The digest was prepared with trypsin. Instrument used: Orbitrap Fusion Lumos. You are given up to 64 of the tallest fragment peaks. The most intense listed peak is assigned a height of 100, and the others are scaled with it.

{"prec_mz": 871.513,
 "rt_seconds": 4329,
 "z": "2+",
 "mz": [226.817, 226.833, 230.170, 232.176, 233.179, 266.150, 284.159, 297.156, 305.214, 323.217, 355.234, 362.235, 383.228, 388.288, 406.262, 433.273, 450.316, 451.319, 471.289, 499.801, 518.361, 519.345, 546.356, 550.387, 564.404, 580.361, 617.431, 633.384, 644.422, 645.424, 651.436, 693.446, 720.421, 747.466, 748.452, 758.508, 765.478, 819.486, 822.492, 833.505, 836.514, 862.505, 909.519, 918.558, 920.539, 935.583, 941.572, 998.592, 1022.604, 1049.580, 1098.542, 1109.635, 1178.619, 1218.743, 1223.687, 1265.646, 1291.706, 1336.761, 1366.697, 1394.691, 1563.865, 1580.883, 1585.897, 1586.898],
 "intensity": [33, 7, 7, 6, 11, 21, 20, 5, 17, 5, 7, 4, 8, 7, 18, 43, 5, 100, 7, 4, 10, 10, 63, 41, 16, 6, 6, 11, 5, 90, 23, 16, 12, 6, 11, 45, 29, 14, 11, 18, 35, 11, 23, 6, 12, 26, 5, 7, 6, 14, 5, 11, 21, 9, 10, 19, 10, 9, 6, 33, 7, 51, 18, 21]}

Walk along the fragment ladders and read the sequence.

Precursor at m/z 871.513 and 2+, hence neutral mass 1741.011 Da.

y series from the C-terminal end, starting value H2O + H+ (19.018):
y1 451.319: +432.301 = K(+304.21)
y2 564.404: +113.085 = L/I
y3 693.446: +129.042 = E
y4 822.492: +129.046 = E
y5 909.519: +87.027 = S
y6 1022.604: +113.085 = L/I
y7 1109.635: +87.031 = S
y8 1223.687: +114.052 = N
y9 1336.761: +113.074 = L/I
Interval from the last y ion to the full peptide (MH+): 405.26 = T with the terminal +304.21

b series, reading in from the N-terminus, initial value a proton (1.007):
b1 406.262: +405.255 = T with the terminal +304.21
b2 519.345: +113.083 = L/I
b3 633.384: +114.039 = N
b4 720.421: +87.037 = S
b5 833.505: +113.084 = L/I
b6 920.539: +87.034 = S
b7 1049.580: +129.041 = E
b8 1178.619: +129.039 = E
b9 1291.706: +113.087 = L/I
Gap between the last b ion and the whole peptide (MH+, less water): 432.30 = K(+304.21)

The peptide assignment is (tmtpro)-TLNSLSEELK(tmtpro), for which the calculated mass is 1741.012 Da. Caveat: nothing in these steps tells L from I.

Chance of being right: 99%
Fragment annotation: 305.214 intact tag; 406.262 b1; 451.319 y1; 519.345 b2; 564.404 y2; 633.384 b3; 693.446 y3; 720.421 b4; 822.492 y4; 833.505 b5; 862.505 precursor-H2O 2+; 909.519 y5; 920.539 b6; 1022.604 y6; 1049.580 b7; 1109.635 y7; 1178.619 b8; 1223.687 y8; 1291.706 b9; 1336.761 y9